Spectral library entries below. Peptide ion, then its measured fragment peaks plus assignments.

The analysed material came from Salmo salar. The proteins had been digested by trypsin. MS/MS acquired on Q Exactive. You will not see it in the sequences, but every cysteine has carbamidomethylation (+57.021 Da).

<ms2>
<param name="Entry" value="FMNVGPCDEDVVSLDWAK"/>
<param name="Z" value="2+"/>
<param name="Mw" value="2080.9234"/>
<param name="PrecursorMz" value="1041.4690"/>
<mzs>159.092 179.034 201.123 204.086 210.025 251.120 274.091 279.116 316.103 328.214 341.181 358.111 393.160 404.232 433.241 502.159 519.256 617.180 719.370 732.505 767.364 776.375 810.398 818.441 843.675 860.403 872.339 917.510 1022.539 1090.755 1139.580 1415.711 1526.764 1533.696 1590.718</mzs>
<intensities>30 49 31 74 100 69 18 66 24 11 12 21 98 19 18 14 30 17 72 16 21 17 16 18 14 14 17 20 18 23 20 24 19 30 50</intensities>
<ion>"imm. W" "" "y2-NH3" "" "" "a2" "" "b2" "" "" "" "" "b3" "y3" "" "int(PCDE)" "y4" "" "y6" "" "" "" "" "y7" "" "" "" "y8" "" "" "" "" "" "y13" "y14"</ion>
</ms2>
Probability correct: 99%

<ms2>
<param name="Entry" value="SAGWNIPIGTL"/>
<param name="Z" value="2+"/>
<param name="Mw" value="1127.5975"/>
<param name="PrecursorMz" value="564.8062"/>
<mzs>159.091 183.149 211.144 216.113 244.108 268.165 272.160 301.129 351.202 358.150 369.215 374.182 395.228 402.178 471.199 481.181 482.297 499.193 500.307 516.221 584.284 594.266 601.310 611.292 612.278 629.301 701.353 709.326 715.863 726.359 739.881 740.386 825.509 846.432 896.448</mzs>
<intensities>65 100 54 25 38 32 64 17 24 31 33 14 14 11 13 10 75 18 85 18 15 11 9 8 18 25 2 3 2 3 2 3 9 2 2</intensities>
<ion>"imm. W" "int(IP-CO)" "int(IP)" "int(GW-CO)" "int(GW)" "int(PIG)" "y3-H2O" "int(WN)" "" "int(GWN)" "int(PIGT)" "a4" "" "b4" "" "" "y5-H2O" "b5-NH3" "y5" "b5" "" "" "a6" "b6-H2O" "b6-NH3" "b6" "" "b7-NH3" "" "b7" "" "" "" "" ""</ion>
</ms2>
Probability correct: 99%

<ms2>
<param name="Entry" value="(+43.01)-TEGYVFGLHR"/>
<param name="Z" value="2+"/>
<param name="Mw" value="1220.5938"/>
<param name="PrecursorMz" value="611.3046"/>
<mzs>175.119 200.103 203.102 228.134 246.180 256.093 288.118 312.177 313.186 331.124 357.212 374.239 409.153 425.254 445.275 476.250 482.283 494.187 522.239 558.361 576.244 593.268 629.351 705.375 711.392 721.426 728.419 775.387 818.432 852.464 891.479 948.506 966.504 977.479 983.366 1060.526 1077.551 1080.597</mzs>
<intensities>32 16 16 31 17 31 25 14 18 69 14 15 19 8 51 11 48 13 9 38 4 7 100 3 7 47 74 2 2 20 18 51 31 2 2 2 19 3</intensities>
<ion>"y1" "" "" "" "" "b2-H2O" "" "y2" "" "b3" "" "" "" "" "" "" "y4" "b4" "" "" "" "" "y5" "" "y6-NH3" "" "y6" "" "" "" "y7" "y8" "" "" "" "y9-NH3" "y9" ""</ion>
</ms2>
Probability correct: 90%